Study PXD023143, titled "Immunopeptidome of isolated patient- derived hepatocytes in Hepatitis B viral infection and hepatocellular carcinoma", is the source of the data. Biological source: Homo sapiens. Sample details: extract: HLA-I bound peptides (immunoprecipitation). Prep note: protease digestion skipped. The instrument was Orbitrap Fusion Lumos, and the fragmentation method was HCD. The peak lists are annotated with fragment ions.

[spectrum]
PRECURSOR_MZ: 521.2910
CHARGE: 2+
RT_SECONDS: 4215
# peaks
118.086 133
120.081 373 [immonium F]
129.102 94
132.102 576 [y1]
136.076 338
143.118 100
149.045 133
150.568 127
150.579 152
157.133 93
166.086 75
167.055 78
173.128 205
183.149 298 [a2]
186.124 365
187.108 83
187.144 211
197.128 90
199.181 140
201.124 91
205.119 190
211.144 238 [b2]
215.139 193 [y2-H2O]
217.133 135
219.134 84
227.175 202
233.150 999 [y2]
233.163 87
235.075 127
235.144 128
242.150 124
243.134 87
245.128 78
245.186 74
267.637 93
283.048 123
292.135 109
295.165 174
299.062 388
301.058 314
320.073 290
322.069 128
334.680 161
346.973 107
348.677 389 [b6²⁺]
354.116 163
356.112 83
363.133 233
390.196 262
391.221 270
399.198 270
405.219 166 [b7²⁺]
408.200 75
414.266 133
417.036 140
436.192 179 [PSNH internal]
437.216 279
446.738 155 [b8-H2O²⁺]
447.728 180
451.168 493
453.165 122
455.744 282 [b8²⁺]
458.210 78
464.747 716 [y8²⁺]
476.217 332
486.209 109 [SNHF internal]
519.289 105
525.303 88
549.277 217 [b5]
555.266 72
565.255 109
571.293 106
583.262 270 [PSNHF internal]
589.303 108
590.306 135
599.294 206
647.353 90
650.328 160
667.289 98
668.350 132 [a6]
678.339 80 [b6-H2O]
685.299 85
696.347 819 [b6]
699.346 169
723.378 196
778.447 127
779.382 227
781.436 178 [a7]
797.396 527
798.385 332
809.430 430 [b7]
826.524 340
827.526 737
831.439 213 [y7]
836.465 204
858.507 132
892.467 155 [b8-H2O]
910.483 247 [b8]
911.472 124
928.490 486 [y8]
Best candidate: LPSNHFLTI (98%)
Modified residues: none
Theoretical neutral mass: 1040.5655 Da
Mass error: +1.9 ppm
Cleavages seen: 6 of 8
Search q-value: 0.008
Source protein: BMP/retinoic acid-inducible neural-specific protein 1 (BRINP1, O60477)
Location: 317-325
Residues whose order the peaks leave open: S3-H5